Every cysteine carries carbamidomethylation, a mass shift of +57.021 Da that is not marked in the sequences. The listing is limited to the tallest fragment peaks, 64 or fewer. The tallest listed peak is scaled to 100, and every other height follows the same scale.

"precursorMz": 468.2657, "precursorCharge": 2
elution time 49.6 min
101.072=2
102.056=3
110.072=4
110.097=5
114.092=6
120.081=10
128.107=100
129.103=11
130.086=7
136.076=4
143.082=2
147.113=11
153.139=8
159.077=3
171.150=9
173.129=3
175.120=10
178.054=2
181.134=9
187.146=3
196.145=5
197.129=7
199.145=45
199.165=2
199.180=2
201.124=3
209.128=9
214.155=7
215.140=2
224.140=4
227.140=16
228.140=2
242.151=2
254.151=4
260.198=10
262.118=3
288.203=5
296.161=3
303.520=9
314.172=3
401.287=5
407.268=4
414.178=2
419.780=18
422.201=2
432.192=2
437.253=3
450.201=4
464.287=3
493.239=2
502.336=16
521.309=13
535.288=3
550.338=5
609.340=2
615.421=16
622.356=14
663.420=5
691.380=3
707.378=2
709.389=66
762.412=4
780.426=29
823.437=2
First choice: [+42.0106]-LASTGGFLK
Chance of being right: 0.80
Alternatives: another sequence or form, probability 0.20
Explained peaks: 128.11 [a1+] | 709.39 [y7+] | 199.15 [a2+] | 780.43 [y8+] | 227.14 [b2+] | 622.36 [y6+] | 521.31 [y5+] | 147.11 [y1+] | 129.10 [y1-H2O+] | 120.08 [Imm-F] | 260.20 [y2+] | 209.13 [b2-H2O+] | 130.09 [y1-NH3+] | 762.41 [y8-H2O+] | 407.27 [y3+] | 464.29 [y4+] | 262.12 [internal-GGF] | 691.38 [y7-H2O+] | 314.17 [b3+] | 159.08 [internal-AS] | 296.16 [b3-H2O+]

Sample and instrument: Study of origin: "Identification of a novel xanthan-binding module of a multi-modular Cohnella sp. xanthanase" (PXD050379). Sample: Cohnella sp. Recorded for this sample: strain: 56 VKM B-36720; genome: JAZDQE000000000; material: culture supernatant (secretome); extract: in-gel tryptic digest. Proteolysis was carried out with trypsin. How were the spectra acquired? On Q Exactive HF, using HCD.